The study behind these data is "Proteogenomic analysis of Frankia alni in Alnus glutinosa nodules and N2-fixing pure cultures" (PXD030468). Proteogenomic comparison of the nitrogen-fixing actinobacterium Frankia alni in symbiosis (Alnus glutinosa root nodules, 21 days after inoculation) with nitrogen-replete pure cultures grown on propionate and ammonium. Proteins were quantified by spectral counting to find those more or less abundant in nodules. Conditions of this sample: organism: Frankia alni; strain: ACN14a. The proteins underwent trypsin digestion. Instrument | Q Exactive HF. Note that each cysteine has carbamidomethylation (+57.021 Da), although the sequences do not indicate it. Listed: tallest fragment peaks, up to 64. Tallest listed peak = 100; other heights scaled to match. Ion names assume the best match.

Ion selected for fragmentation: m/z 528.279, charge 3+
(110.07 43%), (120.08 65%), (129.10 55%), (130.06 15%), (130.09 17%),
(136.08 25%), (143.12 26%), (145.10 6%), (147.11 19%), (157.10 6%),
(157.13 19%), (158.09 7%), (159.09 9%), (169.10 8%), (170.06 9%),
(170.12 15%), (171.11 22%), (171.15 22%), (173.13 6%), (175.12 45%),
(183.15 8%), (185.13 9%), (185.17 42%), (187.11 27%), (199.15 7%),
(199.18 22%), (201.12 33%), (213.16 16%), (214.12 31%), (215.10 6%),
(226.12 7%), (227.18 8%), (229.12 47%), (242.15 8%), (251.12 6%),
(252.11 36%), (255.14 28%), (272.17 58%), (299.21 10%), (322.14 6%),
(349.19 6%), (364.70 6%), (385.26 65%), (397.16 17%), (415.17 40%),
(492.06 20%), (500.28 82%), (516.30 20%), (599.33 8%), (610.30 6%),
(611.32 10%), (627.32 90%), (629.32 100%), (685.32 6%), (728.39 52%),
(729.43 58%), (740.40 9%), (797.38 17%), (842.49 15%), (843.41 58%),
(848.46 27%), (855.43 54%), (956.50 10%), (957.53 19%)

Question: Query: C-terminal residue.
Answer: R = arginine.

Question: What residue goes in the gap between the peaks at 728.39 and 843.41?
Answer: The step is 115.02; aspartate (D) has residue mass 115.03 and matches it.

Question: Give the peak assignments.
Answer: 110.07 is imm. H, 136.08 is imm. Y, 158.09 is y1-NH3, 175.12 is y1, 185.17 is int. LV-CO, 187.11 is int. DV-CO, 201.12 is int. LD-CO, 213.16 is int. LV, 215.10 is int. DV, 229.12 is int. LD, 252.11 is b2, 255.14 is y2-NH3, 272.17 is y2, 364.70 is y6 2+, 385.26 is y3, 397.16 is b3-H2O, 415.17 is b3, 500.28 is y4, 599.33 is a5, 610.30 is b5-NH3, 611.32 is y5-H2O, 627.32 is b5, 629.32 is y5, 728.39 is y6, 740.40 is b6, 843.41 is y7, 855.43 is b7, 956.50 is y8

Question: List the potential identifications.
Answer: HNYLVLDVEDIPR
Conf.: 99%
Other possibilities: none close

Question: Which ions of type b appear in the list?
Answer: b2, b3, b5, b6 and b7.

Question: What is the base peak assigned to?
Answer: m/z 629.32 is assigned as y5, that is, the last 5 residues (EDIPR), charge 1+.

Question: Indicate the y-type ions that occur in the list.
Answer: y1, y2, y3, y4, y5, y6, y7 and y8.

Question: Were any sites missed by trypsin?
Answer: It has none.